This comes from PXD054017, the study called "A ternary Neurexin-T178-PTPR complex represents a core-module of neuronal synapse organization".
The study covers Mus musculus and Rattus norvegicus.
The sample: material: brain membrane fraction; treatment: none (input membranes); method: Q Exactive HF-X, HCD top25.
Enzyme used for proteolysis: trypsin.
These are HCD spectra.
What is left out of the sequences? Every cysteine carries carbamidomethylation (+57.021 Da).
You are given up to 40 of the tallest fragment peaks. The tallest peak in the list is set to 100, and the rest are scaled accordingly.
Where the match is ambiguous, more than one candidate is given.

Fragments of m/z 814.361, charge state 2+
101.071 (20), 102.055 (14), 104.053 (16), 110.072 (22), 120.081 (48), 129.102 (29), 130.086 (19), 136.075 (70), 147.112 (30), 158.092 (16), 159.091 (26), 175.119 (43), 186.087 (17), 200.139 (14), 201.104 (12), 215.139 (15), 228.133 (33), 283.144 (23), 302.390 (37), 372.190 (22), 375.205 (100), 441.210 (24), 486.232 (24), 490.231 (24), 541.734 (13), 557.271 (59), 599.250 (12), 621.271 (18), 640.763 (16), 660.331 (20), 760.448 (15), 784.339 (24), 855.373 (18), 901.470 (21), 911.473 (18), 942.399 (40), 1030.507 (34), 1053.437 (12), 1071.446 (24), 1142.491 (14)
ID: [Gln->pyro-Glu]-QFLNAESAYMDPMK
Probability correct: 99%
Modified residues: cyclisation to pyroglutamate on the N-terminus | Chemical formula: C72H106N16O23S2 | Calculated monoisotopic mass: 1626.7058 Da | Cleavages seen: 10 of 13 | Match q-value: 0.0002 | Precursor neutral mass: 1626.707 Da
Fragment annotation: 101.071 (imm Q); 102.055 (imm E); 104.053 (imm M); 120.081 (imm F); 129.102 (y1-H2O); 130.086 (y1-NH3); 136.075 (imm Y); 147.112 (y1); 158.092 (internal-NA-CO); 186.087 (internal-NA); 200.139 (internal-LN-CO); 228.133 (internal-LN); 372.190 (b3); 375.205 (y3); 486.232 (b4); 490.231 (y4); 557.271 (b5); 621.271 (y5); 784.339 (y6); 855.373 (y7); 942.399 (y8); 1053.437 (y9-H2O); 1071.446 (y9); 1142.491 (y10)